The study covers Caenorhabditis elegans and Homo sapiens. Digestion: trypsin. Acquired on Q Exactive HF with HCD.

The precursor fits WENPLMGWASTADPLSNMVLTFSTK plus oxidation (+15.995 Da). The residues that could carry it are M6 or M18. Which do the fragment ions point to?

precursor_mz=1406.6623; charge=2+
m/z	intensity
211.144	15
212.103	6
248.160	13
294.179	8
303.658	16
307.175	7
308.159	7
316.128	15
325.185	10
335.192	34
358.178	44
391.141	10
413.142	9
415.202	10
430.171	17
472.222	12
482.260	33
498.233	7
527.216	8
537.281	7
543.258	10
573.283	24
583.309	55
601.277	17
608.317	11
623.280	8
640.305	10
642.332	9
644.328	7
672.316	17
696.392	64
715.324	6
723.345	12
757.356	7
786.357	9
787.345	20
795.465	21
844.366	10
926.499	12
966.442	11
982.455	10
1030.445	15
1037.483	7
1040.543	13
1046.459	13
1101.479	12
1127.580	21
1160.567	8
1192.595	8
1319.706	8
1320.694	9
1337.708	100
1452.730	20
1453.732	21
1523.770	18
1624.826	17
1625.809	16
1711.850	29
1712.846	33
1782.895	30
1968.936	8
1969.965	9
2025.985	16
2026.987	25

The modification lies on M6, hence WENPLM[+15.9949]GWASTADPLSNMVLTFSTK. y12 at 1337.708, y16 at 1711.850 and y17 at 1782.895: consistent with M6, not with M18.

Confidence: 99%
Assigned peaks:
  1337.71 y12
  696.39 y6
  583.31 y5
  358.18 internal PLM[+15.9949]
  335.19 y3
  482.26 y4
  1712.85 y16 isotope
  1782.90 y17
  1711.85 y16
  2026.99 y19 isotope
  1127.58 y10
  795.47 y7
  1453.73 y13 isotope
  787.35 b6
  1452.73 y13
  1523.77 y14
  672.32 internal PLM[+15.9949]GWA
  601.28 internal PLM[+15.9949]GW
  1624.83 y15
  430.17 b3
  2025.99 y19
  211.14 internal PL
  1030.45 b8
  316.13 b2
  1040.54 y9
  248.16 y2
  926.50 y8
  472.22 internal NPLM[+15.9949]
  723.35 b6-CH4SO
  1101.48 b9
  966.44 b8-CH4SO
  543.26 internal PLSNM
  325.19 internal NPL
  640.31 b5
  844.37 b7
  391.14 internal M[+15.9949]GW
  415.20 internal PLM[+15.9949]G
  1320.69 y12-NH3
  642.33 internal PLSNMV
  413.14 b3-NH3
  527.22 b4
  1319.71 y12-H2O
  623.28 b5-NH3
  1037.48 b9-CH4SO
  212.10 internal NP